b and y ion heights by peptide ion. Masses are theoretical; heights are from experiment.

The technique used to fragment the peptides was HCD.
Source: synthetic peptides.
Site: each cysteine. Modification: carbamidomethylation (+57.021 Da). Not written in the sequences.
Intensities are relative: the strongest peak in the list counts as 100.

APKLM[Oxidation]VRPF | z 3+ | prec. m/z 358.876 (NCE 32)
166.086 11 y1
263.139 50 y2
419.240 32 y3
453.765 66 y7++
502.292 42 y8++
518.309 53 y4
665.344 46 y5
778.428 100 y6
906.523 19 y7

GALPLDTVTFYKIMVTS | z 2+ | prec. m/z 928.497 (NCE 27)
104.052 3 M immonium
207.098 54 y2
242.150 21 b3
306.166 14 y3
339.203 6 b4
452.287 6 b5
668.361 13 b7
678.385 24 y6
710.398 5 b13++
767.430 22 b8
775.918 6 b14++
807.926 100 y14++
825.452 4 b15++
841.449 26 y7
864.468 13 y15++
868.477 5 b9
988.517 22 y8
1015.546 5 b10
1089.565 59 y9
1178.609 25 b11
1188.633 13 y10
1289.681 16 y11
1404.708 17 y12
1419.788 14 b13
1550.829 6 b14
1614.845 7 y14

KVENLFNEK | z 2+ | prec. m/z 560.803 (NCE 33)
147.113 48 y1
228.171 21 b2
276.155 32 y2
357.213 12 b3
366.208 1 b6++
390.198 85 y3
423.229 2 b7++
471.256 7 b4
487.751 2 b8++
537.267 66 y4
584.340 22 b5
650.351 26 y5
731.409 15 b6
764.394 36 y6
845.452 10 b7
893.436 100 y7
974.494 9 b8
992.505 60 y8

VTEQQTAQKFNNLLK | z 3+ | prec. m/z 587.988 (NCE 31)
147.113 28 y1
201.123 32 b2
244.166 14 y4++
260.197 12 y2
438.769 4 y7++
538.317 6 y9++
588.840 29 y10++
601.367 5 y5
652.870 14 y11++
716.899 35 y12++
748.435 9 y6
781.420 100 y13++
831.944 100 y14++
876.530 6 y7
1004.589 6 y8
1075.626 7 y9
1176.674 5 y10

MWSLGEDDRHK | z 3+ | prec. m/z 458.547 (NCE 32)
147.113 26 y1
220.640 2 y3++
278.154 11 y4++
284.172 11 y2
318.127 24 b2
335.667 4 y5++
400.188 4 y6++
405.159 5 b3
428.699 51 y7++
440.273 25 y3
485.241 41 y8++
528.757 87 y9++
555.300 33 y4
621.797 29 y10++
670.327 24 y5
704.307 1 b6
799.369 13 y6
856.391 100 y7
969.475 16 y8
1056.507 15 y9

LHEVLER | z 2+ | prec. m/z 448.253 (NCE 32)
175.119 17 y1
251.150 48 b2
304.162 2 y2
380.193 10 b3
391.711 100 y6++
417.246 8 y3
479.261 2 b4
516.314 27 y4
592.345 1 b5
645.357 65 y5
721.388 1 b6
782.416 4 y6